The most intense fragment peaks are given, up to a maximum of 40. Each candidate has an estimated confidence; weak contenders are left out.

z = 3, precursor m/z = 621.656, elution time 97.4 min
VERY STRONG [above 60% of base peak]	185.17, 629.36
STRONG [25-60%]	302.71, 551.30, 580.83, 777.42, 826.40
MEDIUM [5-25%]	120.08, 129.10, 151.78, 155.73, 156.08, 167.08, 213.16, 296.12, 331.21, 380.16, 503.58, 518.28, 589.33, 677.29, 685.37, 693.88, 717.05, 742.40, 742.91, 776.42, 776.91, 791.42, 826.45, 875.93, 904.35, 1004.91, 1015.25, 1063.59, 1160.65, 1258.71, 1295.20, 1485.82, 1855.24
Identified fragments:
* 629.36 = y12++
* 185.17 = a2+
* 777.42 = y15-H3PO4++ M+1
* 580.83 = y11++
* 742.91 = y14++ M+1
* 380.16 = b3+
* 776.91 = y15-H3PO4++
* 826.45 = y16-H3PO4++
* 742.40 = y14++
* 213.16 = b2+
* 129.10 = y1-H2O+
* 120.08 = Imm-F
* 1063.59 = y10+
* 693.88 = y13++
* 1160.65 = y11+
Best hit: LVS(+79.97)PEPPPKGFLVMGSK (highly likely)
Molecular formula: C83H136N19O25PS | Protein: Band 4.1-like protein 1 (EPB41L1, Q9H4G0) | Location: 376-392 | Measured neutral mass: 1861.946 Da | Residues the ladder does not order: L1-V2, P8-K17

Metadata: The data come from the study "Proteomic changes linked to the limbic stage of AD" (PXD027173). Species sampled: Homo sapiens. Sample conditions: material: brain tissue, perirhinal cortex; clinical group: Alzheimer's disease (Braak stage III-IV); extract: Fe(III)-IMAC phosphopeptide enrichment. Digestion of the proteins employed trypsin. Spectra were acquired by HCD fragmentation; the instrument was Q Exactive HF.